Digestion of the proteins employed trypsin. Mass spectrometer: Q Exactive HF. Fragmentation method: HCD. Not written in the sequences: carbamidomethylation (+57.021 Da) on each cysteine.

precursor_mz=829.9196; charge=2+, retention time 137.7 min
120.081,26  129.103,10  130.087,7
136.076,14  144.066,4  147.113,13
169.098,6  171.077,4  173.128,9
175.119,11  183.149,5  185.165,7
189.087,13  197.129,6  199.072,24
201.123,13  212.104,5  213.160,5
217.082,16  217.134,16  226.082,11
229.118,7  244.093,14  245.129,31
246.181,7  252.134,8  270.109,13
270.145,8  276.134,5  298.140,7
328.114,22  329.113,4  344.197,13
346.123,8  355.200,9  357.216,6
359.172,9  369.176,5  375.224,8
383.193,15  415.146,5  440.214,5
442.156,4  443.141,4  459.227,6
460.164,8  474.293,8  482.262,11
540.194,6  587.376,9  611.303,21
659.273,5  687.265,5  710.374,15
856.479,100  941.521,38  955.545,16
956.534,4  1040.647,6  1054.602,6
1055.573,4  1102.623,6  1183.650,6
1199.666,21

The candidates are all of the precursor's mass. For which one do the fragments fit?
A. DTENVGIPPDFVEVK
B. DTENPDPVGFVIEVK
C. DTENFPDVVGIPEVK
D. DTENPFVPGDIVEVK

Candidate D.

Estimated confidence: 0.99
Ion assignments: y8 (856.479), internal PF (245.129), immonium F (120.081), b2-H2O (199.072), b3-H2O (328.114), internal PGDIVE (611.303), y11 (1199.666), internal PF-CO (217.134), b2 (217.082), y9 (955.545), internal PGDI (383.193), internal EN (244.093), a2 (189.087), internal PGD (270.109), y1 (147.113), internal DI-CO (201.123), internal PFV (344.197), internal PGDIV (482.262), internal EN-H2O (226.082), y1-H2O (129.103), internal NPF (359.172), y5 (587.376), b4 (460.164), b3 (346.123), y4 (474.293), y3 (375.224), y2 (246.181), y1-NH3 (130.087), internal IV-CO (185.165), internal DI (229.118), internal VP (197.129), y3-H2O (357.216), b5-NH3 (540.194), y10 (1102.623), b6-NH3 (687.265), internal NP (212.104), internal VPGD (369.176), internal IV (213.160), b4-H2O (442.156), b4-NH3 (443.141)